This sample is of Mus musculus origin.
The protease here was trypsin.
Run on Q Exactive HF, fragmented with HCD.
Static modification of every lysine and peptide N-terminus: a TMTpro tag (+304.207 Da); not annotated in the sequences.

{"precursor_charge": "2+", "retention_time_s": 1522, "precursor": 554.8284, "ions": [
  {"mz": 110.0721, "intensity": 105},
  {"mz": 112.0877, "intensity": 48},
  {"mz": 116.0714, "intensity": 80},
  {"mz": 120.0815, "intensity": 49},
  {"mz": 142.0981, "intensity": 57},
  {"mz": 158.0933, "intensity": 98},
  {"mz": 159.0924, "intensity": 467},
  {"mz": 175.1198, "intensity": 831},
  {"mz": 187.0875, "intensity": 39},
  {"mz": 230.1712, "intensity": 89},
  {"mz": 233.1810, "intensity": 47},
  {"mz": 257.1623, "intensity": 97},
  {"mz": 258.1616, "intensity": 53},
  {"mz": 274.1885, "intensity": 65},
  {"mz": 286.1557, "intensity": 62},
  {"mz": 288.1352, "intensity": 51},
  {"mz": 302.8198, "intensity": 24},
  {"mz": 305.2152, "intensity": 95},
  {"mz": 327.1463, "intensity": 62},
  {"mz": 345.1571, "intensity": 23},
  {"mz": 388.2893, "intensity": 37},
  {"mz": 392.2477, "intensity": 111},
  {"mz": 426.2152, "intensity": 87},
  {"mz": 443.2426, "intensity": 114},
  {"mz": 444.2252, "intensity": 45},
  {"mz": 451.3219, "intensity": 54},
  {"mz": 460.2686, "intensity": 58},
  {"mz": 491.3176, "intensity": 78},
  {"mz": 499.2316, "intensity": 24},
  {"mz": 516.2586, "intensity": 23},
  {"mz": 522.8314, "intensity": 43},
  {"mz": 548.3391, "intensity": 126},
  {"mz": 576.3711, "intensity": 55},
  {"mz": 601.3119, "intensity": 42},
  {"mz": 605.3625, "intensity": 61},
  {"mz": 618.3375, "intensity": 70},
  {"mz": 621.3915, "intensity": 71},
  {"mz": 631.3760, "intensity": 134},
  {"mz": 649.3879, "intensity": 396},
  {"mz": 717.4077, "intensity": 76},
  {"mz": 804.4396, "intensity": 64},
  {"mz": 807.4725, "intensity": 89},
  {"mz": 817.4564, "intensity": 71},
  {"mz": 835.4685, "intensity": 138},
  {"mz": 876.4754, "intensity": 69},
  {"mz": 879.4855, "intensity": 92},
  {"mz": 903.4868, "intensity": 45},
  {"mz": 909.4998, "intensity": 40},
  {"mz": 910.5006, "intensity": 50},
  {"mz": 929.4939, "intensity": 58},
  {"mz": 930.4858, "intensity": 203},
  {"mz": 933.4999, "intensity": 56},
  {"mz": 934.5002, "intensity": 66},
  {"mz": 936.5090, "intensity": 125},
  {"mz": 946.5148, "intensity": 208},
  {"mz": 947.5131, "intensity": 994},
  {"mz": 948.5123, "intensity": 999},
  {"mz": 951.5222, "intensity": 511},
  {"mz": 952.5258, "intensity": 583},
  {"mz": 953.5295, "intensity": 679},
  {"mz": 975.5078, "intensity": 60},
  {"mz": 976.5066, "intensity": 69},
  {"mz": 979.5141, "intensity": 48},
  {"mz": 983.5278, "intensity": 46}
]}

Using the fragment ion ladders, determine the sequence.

The precursor at m/z 554.8284, charge 2+, has a neutral mass of 1107.642 Da.

From the C-terminus, the y series, with water plus one proton (19.018) as its origin:
y1 175.1198: +156.1020 = R
y2 274.1885: +99.0687 = V
y3 460.2686: +186.0801 = W
y5 618.3375: +158.0689 = maybe A + S, or G + T; order not shown
y6 717.4077: +99.0702 = V
Remainder from the last y ion to MH+: 391.24 = S with the terminal +304.21

With a proton (1.007) as the starting point, the b ladder from the N-terminus reads:
b1 392.2477: +391.2404 = S with the terminal +304.21
b2 491.3176: +99.0699 = V
b3 548.3391: +57.0215 = G
b4 649.3879: +101.0488 = T
b5 835.4685: +186.0806 = W
MH+ - H2O - last b ion: 255.17 = maybe R + V; order not shown

The assignment is SVGTWVR, and calculation gives its mass as 1107.636 Da.

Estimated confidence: near certain
Peak labels:
mz,ion
175.1198,y1
274.1885,y2
460.2686,y3
618.3375,y5
717.4077,y6
392.2477,b1
491.3176,b2
548.3391,b3
649.3879,b4
835.4685,b5
158.0933,y1-NH3
257.1623,y2-NH3
443.2426,y3-NH3
601.3119,y5-NH3
631.3760,b4-H2O
817.4564,b5-H2O
621.3915,a4
807.4725,a5
327.1463,int. GTW-H2O
345.1571,int. GTW
444.2252,int. VGTW
112.0877,imm R-NH3
159.0924,imm W
305.2152,whole tag